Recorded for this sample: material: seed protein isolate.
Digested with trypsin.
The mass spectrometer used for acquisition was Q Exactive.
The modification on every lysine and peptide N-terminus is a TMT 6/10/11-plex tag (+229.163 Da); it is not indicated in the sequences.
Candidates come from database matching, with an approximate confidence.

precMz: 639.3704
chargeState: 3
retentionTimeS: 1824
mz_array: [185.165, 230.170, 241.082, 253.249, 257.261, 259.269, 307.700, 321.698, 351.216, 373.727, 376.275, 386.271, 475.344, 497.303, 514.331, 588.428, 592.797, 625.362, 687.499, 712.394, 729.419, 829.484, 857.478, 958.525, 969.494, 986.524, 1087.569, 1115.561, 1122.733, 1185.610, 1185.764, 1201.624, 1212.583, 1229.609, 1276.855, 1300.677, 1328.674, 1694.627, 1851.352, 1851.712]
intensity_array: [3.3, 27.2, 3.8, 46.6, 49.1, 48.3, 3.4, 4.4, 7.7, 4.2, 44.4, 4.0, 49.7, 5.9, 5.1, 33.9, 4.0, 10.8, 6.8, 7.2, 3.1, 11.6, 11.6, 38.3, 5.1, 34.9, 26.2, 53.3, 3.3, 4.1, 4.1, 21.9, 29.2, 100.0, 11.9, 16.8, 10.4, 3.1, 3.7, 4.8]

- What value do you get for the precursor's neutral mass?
  1915.089 Da, the result of (m/z minus 1.00728) times 3.

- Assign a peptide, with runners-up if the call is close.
    RQQSQEENVIVK, probability 0.99

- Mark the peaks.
  230.17 cleaved tag, 321.70 b3++, 376.28 y1, 386.27 b1, 475.34 y2, 497.30 b2-NH3, 514.33 b2, 588.43 y3, 625.36 b3-NH3, 687.50 y4, 712.39 b4-NH3, 729.42 b4, 829.48 a5, 857.48 b5, 958.53 a6, 969.49 b6-NH3, 986.52 b6, 1087.57 a7, 1115.56 b7, 1212.58 b8-NH3, 1229.61 b8, 1300.68 a9, 1328.67 b9

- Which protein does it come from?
  Vicilin (P13918, Pisum sativum), residues 215 to 226; number of other genes with the same peptide: 5.

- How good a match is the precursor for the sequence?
  theoretical_mz=639.3704; error=+0.1 ppm.

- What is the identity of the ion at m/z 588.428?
  Peak m/z 588.428 -> y3: the last 3 residues (IVK), charge 1+.

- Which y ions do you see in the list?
  y1, y2, y3 and y4.